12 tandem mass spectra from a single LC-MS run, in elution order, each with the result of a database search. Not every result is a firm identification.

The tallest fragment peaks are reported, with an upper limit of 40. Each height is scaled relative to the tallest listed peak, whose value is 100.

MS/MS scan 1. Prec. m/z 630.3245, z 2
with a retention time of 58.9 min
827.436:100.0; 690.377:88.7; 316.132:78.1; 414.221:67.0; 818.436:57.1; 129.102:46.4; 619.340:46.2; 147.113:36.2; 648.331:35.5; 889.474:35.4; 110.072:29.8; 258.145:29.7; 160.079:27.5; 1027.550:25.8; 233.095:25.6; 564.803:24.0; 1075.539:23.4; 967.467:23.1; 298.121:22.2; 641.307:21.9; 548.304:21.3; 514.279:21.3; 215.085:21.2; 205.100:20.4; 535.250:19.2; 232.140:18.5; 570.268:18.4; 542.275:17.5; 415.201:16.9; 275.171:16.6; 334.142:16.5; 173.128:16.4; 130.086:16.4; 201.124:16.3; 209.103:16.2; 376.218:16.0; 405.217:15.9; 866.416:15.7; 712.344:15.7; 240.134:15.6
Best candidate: MTTVHAATATQK
P(correct): 0.99
Molecular formula: C52H90N16O18S | Backbone bonds with an ion: 10 of 11 | Residues whose order the peaks leave open: T8-A9
Peak assignments: immonium H 110.072; y(1)-18 129.102; y(1)-17 130.086; y(1) 147.113; int. TV-28 173.128; int. TV 201.124; a(2) 205.100; int. HA 209.103; b(2)-18 215.085; b(2) 233.095; y(2)-17 258.145; y(2) 275.171; b(3)-18 316.132; b(3) 334.142; y(3) 376.218; y(8)-18^2+ 405.217; y(8)^2+ 414.221; b(4)-18 415.201; y(10)^2+ 514.279; a(5) 542.275; y(5) 548.304; y(11)^2+ 564.803; b(5) 570.268; y(6) 619.340; b(6) 641.307; y(7) 690.377; b(7) 712.344; y(8) 827.436; b(9)-18 866.416; b(10)-18 967.467; y(10) 1027.550

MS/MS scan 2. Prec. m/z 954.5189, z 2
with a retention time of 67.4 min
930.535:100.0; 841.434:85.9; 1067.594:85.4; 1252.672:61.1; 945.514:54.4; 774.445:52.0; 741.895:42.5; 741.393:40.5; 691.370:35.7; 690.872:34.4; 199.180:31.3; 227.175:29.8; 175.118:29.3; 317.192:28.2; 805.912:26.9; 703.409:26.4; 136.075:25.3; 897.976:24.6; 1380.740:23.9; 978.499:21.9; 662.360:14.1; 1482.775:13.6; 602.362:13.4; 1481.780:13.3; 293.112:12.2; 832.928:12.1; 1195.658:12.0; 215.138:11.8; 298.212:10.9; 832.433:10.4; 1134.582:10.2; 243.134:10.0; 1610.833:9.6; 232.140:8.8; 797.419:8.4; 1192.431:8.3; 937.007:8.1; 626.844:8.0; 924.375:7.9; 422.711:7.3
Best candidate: no confident match

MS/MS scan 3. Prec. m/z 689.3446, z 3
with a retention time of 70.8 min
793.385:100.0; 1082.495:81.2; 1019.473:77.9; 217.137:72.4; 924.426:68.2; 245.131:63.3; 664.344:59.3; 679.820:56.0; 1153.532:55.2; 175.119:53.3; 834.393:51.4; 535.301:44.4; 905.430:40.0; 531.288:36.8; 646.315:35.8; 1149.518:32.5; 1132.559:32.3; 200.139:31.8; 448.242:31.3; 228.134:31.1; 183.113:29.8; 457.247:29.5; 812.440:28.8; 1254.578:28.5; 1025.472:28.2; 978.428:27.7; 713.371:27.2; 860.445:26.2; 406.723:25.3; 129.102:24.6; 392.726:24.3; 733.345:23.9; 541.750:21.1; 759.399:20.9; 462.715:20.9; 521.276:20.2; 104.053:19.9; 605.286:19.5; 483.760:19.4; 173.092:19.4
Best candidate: KGHYLNVTAGTVEEMMKR selected as M+2
P(correct): 0.65
Close rivals: KGHYLNVTAGVTEEMMKR selected as M+2 (0.10)
These differ by one swap of neighbours.
Peak assignments, assuming the first: immonium M 104.053; y(1) 175.119; b(7)^2+ 406.723; b(8)-18^2+ 448.242; b(8)^2+ 457.247; b(9)-18^2+ 483.760; b(10)^2+ 521.276; b(6) 713.371; b(7) 812.440

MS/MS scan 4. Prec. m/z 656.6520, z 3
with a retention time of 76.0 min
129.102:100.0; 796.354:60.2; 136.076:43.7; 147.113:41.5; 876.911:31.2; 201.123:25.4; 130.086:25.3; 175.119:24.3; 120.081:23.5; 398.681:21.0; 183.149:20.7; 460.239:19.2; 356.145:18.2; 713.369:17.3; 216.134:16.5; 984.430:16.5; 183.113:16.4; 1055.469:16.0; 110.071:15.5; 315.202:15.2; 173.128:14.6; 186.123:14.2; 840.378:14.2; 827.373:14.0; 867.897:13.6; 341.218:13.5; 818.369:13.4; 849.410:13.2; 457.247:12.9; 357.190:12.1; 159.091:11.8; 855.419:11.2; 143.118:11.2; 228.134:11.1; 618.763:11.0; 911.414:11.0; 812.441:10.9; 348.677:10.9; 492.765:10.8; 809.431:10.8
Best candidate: KGHYLNVTAPTCEEMFK
P(correct): 0.85
Molecular formula: C87H134N22O26S2 | Backbone bonds with an ion: 6 of 16 | Residues whose order the peaks leave open: K1-G2, H3-N6, P10-F16
Peak assignments: immonium H 110.071; immonium F 120.081; y(1)-18 129.102; y(1)-17 130.086; immonium Y 136.076; y(1) 147.113; b(2) 186.123; b(6)-17^2+ 348.677; b(6)^2+ 357.190; b(8)^2+ 457.247; b(9)^2+ 492.765; b(6) 713.369; b(7) 812.441; b(16)^2+ 911.414

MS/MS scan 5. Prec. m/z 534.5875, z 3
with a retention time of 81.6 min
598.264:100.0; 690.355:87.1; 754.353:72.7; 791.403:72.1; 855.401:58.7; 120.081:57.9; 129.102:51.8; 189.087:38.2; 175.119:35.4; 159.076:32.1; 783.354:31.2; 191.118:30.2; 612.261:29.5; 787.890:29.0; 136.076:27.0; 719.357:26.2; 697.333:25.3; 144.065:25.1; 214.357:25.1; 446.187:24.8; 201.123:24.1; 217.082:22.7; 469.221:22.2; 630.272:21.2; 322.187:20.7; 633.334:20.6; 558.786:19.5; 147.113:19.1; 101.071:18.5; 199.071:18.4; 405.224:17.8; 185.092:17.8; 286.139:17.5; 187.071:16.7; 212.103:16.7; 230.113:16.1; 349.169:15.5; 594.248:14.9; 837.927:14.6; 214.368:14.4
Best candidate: DNQSTTVTGVEM[Oxidation]FR selected as M+1
P(correct): 0.85
Molecular formula: C65H105N19O26S | Backbone bonds with an ion: 7 of 13 | Residues whose order the peaks leave open: D1-V7
Peak assignments: immonium Q 101.071; immonium F 120.081; y(1) 175.119; int. GVE 286.139; y(2) 322.187; y(5)^2+ 349.169; y(3)-64 405.224; y(3) 469.221; y(4) 598.264; y(5)-64 633.334; y(6)-64 690.355; y(5) 697.333; y(6) 754.353; y(7)-64 791.403; y(7) 855.401

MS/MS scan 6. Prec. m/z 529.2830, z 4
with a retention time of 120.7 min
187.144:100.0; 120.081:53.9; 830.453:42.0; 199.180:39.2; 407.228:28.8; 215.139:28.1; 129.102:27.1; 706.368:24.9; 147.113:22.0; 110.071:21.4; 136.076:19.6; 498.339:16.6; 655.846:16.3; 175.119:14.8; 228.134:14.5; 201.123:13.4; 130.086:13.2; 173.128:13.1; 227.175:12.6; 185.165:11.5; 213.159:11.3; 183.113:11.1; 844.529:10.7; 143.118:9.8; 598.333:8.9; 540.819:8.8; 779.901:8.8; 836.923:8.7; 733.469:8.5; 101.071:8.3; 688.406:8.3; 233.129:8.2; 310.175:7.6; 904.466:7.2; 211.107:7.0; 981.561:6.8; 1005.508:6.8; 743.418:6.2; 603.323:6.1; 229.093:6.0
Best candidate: LLVN[Deamidated]NFTDDVHRPALPYK selected as M+1
P(correct): 0.80
Close rivals: LLVNN[Deamidated]FTDDVHRPALPYK selected as M+1 (0.10)
Peak assignments, assuming the first: immonium H 110.071; immonium F 120.081; y(1)-18 129.102; y(1)-17 130.086; immonium Y 136.076; y(1) 147.113; int. LV-28 185.165; a(2) 199.180; int. LV 213.159; b(2) 227.175; y(2) 310.175; y(3) 407.228; y(9)^2+ 540.819; y(10)^2+ 598.333; y(11)^2+ 655.846; y(6) 688.406; y(12)^2+ 706.368; y(13)^2+ 779.901; y(14)^2+ 836.923; y(8) 981.561

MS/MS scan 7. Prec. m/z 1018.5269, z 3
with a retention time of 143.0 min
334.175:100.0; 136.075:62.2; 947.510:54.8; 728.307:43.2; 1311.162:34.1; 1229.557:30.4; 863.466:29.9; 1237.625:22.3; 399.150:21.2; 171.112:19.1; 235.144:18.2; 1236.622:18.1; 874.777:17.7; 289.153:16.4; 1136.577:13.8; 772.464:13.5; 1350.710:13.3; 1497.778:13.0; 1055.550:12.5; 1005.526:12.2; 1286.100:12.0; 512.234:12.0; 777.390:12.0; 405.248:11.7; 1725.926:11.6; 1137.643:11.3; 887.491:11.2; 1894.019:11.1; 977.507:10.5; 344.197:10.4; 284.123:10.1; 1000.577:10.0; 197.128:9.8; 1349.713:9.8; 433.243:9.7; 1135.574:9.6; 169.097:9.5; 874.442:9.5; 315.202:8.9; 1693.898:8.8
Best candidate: AVYVPADDLTDPAPATTFAHLDATVVLNR
P(correct): 0.90
Molecular formula: C137H213N35O44 | Backbone bonds with an ion: 10 of 28 | Residues whose order the peaks leave open: A1-V2, P5-L9, T10-D11, P12-A13, P14-A19, A23-R29
Peak assignments: immonium Y 136.075; int. PA 169.097; b(2) 171.112; int. VP 197.128; int. PAD 284.123; b(3) 334.175; int. PADD 399.150; a(4) 405.248; b(4) 433.243; int. PADDL 512.234; y(7) 772.464; y(16)^2+ 863.466; y(8) 887.491; y(18)^2+ 947.510; y(9) 1000.577; y(20)^2+ 1055.550; y(10) 1137.643; y(25)^2+ 1311.162; y(16) 1725.926; y(18) 1894.019

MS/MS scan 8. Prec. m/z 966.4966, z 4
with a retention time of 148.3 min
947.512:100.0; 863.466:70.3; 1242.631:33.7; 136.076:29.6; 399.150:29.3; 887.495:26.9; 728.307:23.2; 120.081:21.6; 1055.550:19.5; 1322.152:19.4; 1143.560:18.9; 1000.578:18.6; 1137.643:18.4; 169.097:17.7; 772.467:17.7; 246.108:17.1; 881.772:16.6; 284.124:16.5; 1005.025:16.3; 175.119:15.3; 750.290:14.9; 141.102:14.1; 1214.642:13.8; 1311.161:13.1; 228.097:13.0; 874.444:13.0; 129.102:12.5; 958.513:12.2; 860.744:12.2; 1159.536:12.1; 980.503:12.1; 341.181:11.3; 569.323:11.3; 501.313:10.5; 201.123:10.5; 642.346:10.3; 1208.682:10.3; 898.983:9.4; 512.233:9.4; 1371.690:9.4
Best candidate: TGSITSIQAVYVPADDLTDPAPATTFAHLDATVVLNR plus a sodium ion in place of a proton (+21.982 Da), site not determined
P(correct): 0.40
Peak assignments: immonium F 120.081; immonium Y 136.076; int. PA-28 141.102; int. PA 169.097; y(1) 175.119; int. SI 201.123; b(3)-18 228.097; b(3) 246.108; int. DPA 284.124; b(4)-18 341.181; y(4) 501.313; y(10)^2+ 569.323; b(7)-18 642.346; y(7) 772.467; y(16)^2+ 863.466; y(25)^3+ 881.772; y(8) 887.495; y(17)^2+ 898.983; y(18)^2+ 947.512; b(10) 958.513; y(9) 1000.578; y(19)^2+ 1005.025; y(20)^2+ 1055.550; y(10) 1137.643; y(11) 1208.682; y(25)^2+ 1322.152; y(26)^2+ 1371.690

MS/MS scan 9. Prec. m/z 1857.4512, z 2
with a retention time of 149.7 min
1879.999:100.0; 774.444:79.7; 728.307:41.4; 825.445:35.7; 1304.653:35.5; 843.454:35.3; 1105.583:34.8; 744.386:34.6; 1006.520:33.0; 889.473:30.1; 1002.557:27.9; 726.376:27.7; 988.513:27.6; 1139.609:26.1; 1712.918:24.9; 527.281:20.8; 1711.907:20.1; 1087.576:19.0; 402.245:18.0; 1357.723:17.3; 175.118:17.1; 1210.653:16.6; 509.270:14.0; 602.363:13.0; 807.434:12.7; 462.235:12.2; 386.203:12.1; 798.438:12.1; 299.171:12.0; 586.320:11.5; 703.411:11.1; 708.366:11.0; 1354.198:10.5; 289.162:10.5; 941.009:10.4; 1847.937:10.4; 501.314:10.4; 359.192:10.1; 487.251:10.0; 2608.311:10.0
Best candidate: GSITSVQAVYVPADDLTDPAPASVFAHLDATTVLNR selected as M+2
P(correct): 0.99
Molecular formula: C164H259N43O55 | Backbone bonds with an ion: 19 of 35 | Residues whose order the peaks leave open: G1-T4, S5-A8, P12-D18, P19-A20, P21-V24
Peak assignments: y(1) 175.118; y(2) 289.162; int. VQA 299.171; b(4) 359.192; int. SVQA 386.203; y(3) 402.245; int. QAVY 462.235; y(4) 501.314; b(6)-18 527.281; y(5) 602.363; y(6) 703.411; b(8)-18 726.376; b(8) 744.386; y(7) 774.444; b(9)-18 825.445; b(9) 843.454; y(8) 889.473; b(10)-18 988.513; y(9) 1002.557; b(10) 1006.520; b(11)-18 1087.576; b(11) 1105.583; y(10) 1139.609; y(11) 1210.653; y(12) 1357.723; y(16) 1711.907; y(16) iso1 1712.918; p-17^2+ 1847.937; y(18) 1879.999

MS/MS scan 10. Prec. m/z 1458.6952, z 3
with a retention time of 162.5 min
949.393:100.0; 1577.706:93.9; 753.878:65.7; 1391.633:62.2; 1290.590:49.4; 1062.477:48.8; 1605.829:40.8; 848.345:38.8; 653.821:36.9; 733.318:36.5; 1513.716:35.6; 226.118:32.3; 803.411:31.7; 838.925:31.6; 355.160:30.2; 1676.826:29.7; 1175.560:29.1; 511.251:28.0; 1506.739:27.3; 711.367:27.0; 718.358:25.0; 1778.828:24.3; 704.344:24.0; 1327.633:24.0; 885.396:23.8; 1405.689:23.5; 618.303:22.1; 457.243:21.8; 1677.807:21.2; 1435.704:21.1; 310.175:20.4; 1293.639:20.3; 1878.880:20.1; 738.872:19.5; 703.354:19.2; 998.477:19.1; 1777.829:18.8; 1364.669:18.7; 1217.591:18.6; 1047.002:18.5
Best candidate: VVP[Oxidation]QDGVPREEAAAAVAAESSTGTWTTVWTDLLTDM[Oxidation]EFYK
P(correct): 0.30
Peak assignments: y(2) 310.175; y(3) 457.243; b(7) 711.367; b(14)^2+ 718.358; y(5) 733.318; b(15)^2+ 753.878; b(16)^2+ 803.411; b(17)^2+ 838.925; y(6) 848.345; y(7)-64 885.396; y(7) 949.393; y(8)-64 998.477; y(8) 1062.477; y(9) 1175.560; y(10) 1290.590; b(12) 1293.639; y(11)-64 1327.633; b(13) 1364.669; y(11) 1391.633; b(14) 1435.704; b(15) 1506.739; y(12)-64 1513.716; y(12) 1577.706; b(16) 1605.829; y(14) 1777.829; y(14) iso1 1778.828; y(15) 1878.880

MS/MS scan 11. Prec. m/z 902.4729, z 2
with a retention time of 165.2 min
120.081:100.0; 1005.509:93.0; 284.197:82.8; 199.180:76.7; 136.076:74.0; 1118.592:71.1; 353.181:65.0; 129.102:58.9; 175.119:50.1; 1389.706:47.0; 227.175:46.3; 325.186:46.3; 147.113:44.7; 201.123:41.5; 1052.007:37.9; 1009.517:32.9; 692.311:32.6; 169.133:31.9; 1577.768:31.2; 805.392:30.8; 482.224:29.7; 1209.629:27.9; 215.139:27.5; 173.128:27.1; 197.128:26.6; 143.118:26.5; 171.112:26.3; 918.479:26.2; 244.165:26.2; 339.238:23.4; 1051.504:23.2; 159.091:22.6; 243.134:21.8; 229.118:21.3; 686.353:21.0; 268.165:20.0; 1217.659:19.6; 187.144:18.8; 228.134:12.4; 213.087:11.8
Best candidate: ILGMGDVLSLIED[Methyl]AESK
P(correct): 0.45
Close rivals: ILGMGDVLSLIEDAE[Methyl]SK (0.20); ILGMGDVLSLIE[Methyl]DAESK (0.20)
The fragments leave the site open.
Peak assignments, assuming the first: y(1)-18 129.102; int. LG-28 143.118; y(1) 147.113; int. LG 171.112; int. LS-28 173.128; a(2) 199.180; int. LS 201.123; int. IE-28 215.139; b(2) 227.175; int. IE 243.134; b(3) 284.197; b(7) 686.353; y(6) 692.311; y(7) 805.392; y(8) 918.479; y(9) 1005.509; y(10) 1118.592; y(11) 1217.659; y(13) 1389.706; y(15) 1577.768

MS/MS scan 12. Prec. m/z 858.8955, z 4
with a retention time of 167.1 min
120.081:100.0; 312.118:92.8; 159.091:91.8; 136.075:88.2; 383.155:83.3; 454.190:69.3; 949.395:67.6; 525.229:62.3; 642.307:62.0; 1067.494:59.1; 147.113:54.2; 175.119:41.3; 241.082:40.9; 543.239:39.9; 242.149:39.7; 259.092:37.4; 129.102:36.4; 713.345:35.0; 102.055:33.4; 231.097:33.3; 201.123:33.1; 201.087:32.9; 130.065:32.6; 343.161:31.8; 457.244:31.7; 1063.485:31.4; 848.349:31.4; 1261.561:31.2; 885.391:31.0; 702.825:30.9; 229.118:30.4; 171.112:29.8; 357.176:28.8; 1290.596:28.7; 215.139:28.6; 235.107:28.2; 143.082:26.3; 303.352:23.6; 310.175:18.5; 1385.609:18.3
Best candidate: EEAAAAVAAESSTGTWTTVWTDLLTDM[Oxidation]EFYK plus a sodium ion in place of a proton (+21.982 Da), site not determined
P(correct): 0.40
Peak assignments: a(1) 102.055; immonium F 120.081; y(1)-18 129.102; immonium Y 136.075; int. AA 143.082; y(1) 147.113; immonium W 159.091; int. AV 171.112; int. EA 201.087; int. TV 201.123; int. LT 215.139; a(2) 231.097; b(2)-18 241.082; int. AAV 242.149; b(2) 259.092; y(2) 310.175; b(3)-18 312.118; int. EAAA 343.161; b(4)-18 383.155; b(5)-18 454.190; y(3) 457.244; b(6)-18 525.229; b(6) 543.239; b(7) 642.307; b(8) 713.345; y(6) 848.349; y(7)-64 885.391; y(7) 949.395

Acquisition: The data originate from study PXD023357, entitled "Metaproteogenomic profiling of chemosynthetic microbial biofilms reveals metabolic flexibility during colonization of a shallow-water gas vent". The sample: organism: microbial mat metagenome (Epsilon- and Gammaproteobacteria); material: filamentous microbial biofilm; setting: shallow-water marine gas vent, about 3 m depth; extract: total protein, Laemmli buffer and urea, in-gel trypsin digest; method: label-free nanoLC-MS/MS, C18, Q Exactive HF, data-dependent acquisition. Protein cleavage by trypsin.